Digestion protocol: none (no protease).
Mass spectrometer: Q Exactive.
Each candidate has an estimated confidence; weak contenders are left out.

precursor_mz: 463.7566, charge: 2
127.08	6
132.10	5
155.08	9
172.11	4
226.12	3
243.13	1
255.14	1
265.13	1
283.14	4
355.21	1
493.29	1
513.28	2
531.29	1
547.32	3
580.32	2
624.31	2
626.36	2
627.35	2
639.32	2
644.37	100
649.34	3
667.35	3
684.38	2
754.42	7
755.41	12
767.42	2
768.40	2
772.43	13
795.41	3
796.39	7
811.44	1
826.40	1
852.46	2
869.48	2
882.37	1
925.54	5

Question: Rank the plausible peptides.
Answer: GPQPTRSAL (confidence 99%)

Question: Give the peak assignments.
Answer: 132.10 = y1, 155.08 = b2, 226.12 = int. PQ, 255.14 = a3, 265.13 = b3-H2O, 283.14 = b3, 355.21 = int. PTR, 513.28 = int. PTRSA, 547.32 = y5, 580.32 = int. PQPTR, 626.36 = y6-H2O, 627.35 = y6-NH3, 644.37 = y6, 667.35 = int. PQPTRS, 754.42 = y7-H2O, 755.41 = y7-NH3, 767.42 = a8, 772.43 = y7, 795.41 = b8, 852.46 = y8-NH3, 869.48 = y8

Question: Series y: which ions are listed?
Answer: y1, y5, y6, y7 and y8.

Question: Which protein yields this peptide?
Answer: Tumor protein p53-inducible protein 13 (TP53I13, Q8NBR0), residues 212 to 220.